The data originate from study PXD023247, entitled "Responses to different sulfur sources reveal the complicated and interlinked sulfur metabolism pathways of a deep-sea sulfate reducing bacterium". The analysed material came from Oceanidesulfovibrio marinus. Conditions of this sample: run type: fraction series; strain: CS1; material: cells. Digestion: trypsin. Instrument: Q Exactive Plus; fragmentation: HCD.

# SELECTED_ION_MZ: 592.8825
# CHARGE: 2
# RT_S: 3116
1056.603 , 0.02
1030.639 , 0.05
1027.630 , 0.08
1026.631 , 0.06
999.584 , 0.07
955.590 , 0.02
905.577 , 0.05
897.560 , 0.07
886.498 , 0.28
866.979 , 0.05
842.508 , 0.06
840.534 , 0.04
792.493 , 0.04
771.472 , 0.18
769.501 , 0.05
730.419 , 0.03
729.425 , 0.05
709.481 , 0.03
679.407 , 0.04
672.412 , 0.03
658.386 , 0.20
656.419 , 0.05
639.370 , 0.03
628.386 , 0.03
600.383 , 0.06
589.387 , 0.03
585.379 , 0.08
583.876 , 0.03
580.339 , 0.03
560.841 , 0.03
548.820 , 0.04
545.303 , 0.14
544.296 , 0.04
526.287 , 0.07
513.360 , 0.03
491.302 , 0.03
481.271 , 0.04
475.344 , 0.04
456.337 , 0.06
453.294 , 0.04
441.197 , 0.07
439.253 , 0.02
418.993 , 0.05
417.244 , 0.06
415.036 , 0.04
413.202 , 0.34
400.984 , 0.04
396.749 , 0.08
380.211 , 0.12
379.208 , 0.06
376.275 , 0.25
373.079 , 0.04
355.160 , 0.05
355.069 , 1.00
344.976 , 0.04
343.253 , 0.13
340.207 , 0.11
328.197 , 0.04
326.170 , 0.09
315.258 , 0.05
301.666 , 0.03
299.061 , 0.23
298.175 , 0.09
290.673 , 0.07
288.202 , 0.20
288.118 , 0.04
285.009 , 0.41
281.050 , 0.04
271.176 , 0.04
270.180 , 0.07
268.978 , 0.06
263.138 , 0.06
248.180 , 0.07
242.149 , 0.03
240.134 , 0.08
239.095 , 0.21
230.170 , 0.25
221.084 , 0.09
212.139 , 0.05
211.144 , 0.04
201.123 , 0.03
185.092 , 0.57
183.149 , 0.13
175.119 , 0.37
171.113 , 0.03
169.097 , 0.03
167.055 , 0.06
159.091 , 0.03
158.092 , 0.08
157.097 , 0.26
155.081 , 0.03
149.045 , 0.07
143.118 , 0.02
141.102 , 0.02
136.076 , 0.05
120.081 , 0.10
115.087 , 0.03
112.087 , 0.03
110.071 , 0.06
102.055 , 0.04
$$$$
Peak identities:
m/z 175.119: y(1)
m/z 230.170: intact tag
m/z 288.202: y(2)
m/z 343.253: b(1)
m/z 158.092: y(1)-17
m/z 585.379: b(3)
m/z 897.560: b(7)
m/z 456.337: b(2)
m/z 842.508: y(8)
m/z 600.383: y(6)
m/z 315.258: a(1)
m/z 656.419: b(4)
m/z 769.501: b(5)
m/z 729.425: y(7)
m/z 271.176: y(2)-17
m/z 102.055: E immonium
m/z 328.197: y(3)-17
m/z 840.534: b(6)
m/z 583.876: precursor-18^2
m/z 112.087: R-17 immonium
Best match: (tmt)-LIEALAGLR
Probability: 0.99
Mass error: +1.1 ppm
Bonds covered: 8 of 8
Precursor neutral mass: 1183.750 Da
Stretches of unproven order: none
Probably co-isolated: (tmt)-NHVVILPLDDLSNAASEAVANNVK(tmt), charge 5, m/z 593.14; its peaks: y(1) 376.275, y(2) 475.344, b(2) 481.271, b(3) 580.339, y(3) 589.387, b(4) 679.407, b(5) 792.493, b(6) 905.577